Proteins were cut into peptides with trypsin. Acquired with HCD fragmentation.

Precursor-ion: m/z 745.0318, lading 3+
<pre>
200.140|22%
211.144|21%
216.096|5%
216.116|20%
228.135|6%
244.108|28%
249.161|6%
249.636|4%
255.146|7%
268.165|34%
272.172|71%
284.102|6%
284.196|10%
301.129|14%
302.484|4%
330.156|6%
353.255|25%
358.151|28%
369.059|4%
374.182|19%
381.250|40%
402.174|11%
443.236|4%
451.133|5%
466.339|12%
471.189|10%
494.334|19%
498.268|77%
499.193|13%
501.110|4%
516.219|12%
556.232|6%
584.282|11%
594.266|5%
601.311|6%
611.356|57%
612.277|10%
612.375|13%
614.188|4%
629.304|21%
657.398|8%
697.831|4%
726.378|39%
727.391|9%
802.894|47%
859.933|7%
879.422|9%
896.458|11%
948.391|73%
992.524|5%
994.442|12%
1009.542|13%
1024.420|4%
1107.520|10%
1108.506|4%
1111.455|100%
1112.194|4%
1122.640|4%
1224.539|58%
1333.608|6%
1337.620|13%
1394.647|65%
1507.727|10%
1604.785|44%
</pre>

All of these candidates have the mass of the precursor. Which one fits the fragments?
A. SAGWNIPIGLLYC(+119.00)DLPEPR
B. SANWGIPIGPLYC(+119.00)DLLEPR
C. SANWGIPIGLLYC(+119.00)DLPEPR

The answer is SAGWNIPIGLLYC(+119.00)DLPEPR, option A. b and y ions matched to peaks: 22 for A, 10 for B and 20 for C.

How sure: very likely, 90%
Annotation: internal NI-CO = 200.140, internal IP = 211.144, b_3 = 216.096, internal NI = 228.135, internal GW = 244.108, y_4²⁺ = 249.636, y_2-NH3 = 255.146, internal PIG = 268.165, y_2 = 272.172, internal IGL = 284.196, internal WN = 301.129, internal GWN = 358.151, a_4 = 374.182, internal IPIG = 381.250, b_4 = 402.174, internal C(+119.00)DL = 451.133, internal PIGLL = 494.334, y_4 = 498.268, b_5-NH3 = 499.193, internal YC(+119.00)D = 501.110, b_5 = 516.219, y_8²⁺ = 556.232, a_6 = 601.311, y_5 = 611.356, b_6-NH3 = 612.277, b_6 = 629.304, internal PIGLLY = 657.398, y_11²⁺ = 697.831, y_6 = 726.378, y_13²⁺ = 802.894, b_9-NH3 = 879.422, b_9 = 896.458, y_7 = 948.391, b_10-NH3 = 992.524, b_10 = 1009.542, y_8 = 1111.455, b_11 = 1122.640, y_9 = 1224.539, y_10 = 1337.620, y_11 = 1394.647, b_13 = 1507.727, y_13 = 1604.785